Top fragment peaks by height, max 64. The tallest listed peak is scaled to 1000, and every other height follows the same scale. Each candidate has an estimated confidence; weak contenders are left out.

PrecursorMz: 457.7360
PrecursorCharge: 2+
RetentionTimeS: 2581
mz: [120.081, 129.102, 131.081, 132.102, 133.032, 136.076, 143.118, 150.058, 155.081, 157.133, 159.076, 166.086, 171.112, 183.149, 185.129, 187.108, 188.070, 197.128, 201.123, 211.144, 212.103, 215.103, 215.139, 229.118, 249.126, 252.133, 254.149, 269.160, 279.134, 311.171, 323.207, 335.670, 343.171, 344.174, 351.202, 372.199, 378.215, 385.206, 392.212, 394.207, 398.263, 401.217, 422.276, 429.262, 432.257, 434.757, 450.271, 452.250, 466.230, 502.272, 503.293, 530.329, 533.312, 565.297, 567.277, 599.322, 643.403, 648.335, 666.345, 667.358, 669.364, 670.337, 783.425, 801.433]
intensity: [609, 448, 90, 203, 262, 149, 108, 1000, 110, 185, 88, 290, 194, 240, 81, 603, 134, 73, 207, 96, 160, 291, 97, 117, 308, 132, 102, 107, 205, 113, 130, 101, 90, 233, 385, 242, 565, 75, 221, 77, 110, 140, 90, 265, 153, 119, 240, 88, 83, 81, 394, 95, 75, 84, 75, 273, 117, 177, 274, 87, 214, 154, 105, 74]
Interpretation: DVTPPGVVM (secure, 99%)
Molecular formula: C40H67N9O13S
Theoretical neutral mass: 913.4579 Da
Share of listed intensity explained: 32%
Bonds covered: 6 of 8
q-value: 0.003
Protein: Lon protease homolog, mitochondrial (LONP1, P36776)
Organism: Homo sapiens
Observed mass: 913.457 Da
Peak identities: 150.058 y1, 187.108 a2, 351.202 PPGV internal, 249.126 y2, 215.103 b2, 666.345 b7, 599.322 y6, 450.271 PPGVV internal, 648.335 b7-H2O, 252.133 PPG internal, 254.149 PGV internal, 502.272 y5, 567.277 b6

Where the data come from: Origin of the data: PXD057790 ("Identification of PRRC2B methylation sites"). The sample was taken from Homo sapiens. Sample details: strain: HEK 293T; extract: chymotrypsin digest. The proteins had been digested by chymotrypsin. MS/MS on Q Exactive, fragmentation by HCD.